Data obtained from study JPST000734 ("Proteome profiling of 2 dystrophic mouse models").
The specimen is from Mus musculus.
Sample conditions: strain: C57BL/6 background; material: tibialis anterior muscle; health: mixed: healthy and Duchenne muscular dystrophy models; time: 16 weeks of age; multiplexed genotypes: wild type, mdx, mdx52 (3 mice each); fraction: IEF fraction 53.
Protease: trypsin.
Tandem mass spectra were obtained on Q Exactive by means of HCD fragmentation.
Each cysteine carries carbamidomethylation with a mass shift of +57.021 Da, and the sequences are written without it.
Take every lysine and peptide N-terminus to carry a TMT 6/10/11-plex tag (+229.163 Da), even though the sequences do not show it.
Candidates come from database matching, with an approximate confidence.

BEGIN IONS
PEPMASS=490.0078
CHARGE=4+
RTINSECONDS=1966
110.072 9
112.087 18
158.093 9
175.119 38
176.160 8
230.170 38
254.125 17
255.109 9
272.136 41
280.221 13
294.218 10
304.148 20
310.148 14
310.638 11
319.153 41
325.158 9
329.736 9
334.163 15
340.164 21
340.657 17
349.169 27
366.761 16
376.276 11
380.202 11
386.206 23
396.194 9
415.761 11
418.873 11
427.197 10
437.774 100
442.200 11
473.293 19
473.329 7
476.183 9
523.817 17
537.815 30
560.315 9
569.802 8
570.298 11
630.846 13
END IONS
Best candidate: unassigned
Measured neutral mass: 1956.002 Da